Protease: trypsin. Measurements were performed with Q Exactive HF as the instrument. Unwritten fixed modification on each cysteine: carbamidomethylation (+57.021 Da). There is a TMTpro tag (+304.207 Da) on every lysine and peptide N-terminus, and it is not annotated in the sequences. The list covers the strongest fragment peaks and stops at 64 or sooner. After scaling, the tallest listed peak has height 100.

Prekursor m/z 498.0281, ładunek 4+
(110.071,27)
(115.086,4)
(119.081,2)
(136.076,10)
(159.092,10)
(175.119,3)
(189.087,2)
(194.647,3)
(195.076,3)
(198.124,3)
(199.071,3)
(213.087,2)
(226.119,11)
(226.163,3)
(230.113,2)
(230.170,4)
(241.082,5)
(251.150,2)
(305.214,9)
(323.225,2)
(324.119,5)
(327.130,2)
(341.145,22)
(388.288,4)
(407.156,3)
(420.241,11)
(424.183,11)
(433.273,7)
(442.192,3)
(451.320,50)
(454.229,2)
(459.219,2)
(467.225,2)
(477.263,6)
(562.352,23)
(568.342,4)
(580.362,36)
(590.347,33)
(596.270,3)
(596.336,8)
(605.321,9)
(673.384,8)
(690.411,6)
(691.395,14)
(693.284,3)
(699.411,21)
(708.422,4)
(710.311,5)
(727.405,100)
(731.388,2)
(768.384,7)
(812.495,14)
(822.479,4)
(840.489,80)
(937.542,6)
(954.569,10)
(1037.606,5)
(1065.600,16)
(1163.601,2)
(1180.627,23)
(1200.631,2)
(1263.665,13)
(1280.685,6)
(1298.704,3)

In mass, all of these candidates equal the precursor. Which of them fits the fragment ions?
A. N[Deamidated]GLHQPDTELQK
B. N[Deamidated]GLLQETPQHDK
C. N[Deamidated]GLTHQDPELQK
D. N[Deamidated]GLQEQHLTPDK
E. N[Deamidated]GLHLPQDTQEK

N[Deamidated]GLHLPQDTQEK, choice E. The number of matched b and y ions is 6 for A, 5 for B, 7 for C, 5 for D and 12 for E.

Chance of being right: 0.99
Fragment matches: b4 727.405 | b5 840.489 | y1 451.320 | y2 580.362 | b3 590.347 | immonium H 110.071 | a3 562.352 | b8 1180.627 | internal-PQD 341.145 | a4 699.411 | b7 1065.600 | a5 812.495 | y3-NH3 691.395 | b9-H2O 1263.665 | b1 420.241 | internal-PQ 226.119 | whole tag 305.214 | y3-H2O 690.411 | b6 937.542 | b2 477.263 | a7 1037.606 | y3 708.422 | b5-H2O 822.479 | y1 2+ 226.163 | internal-PQ-CO 198.124 | internal-PQDT 442.192 | b8-NH3 1163.601 | internal-TQ 230.113 | internal-LPQD 454.229 | internal-LH 251.150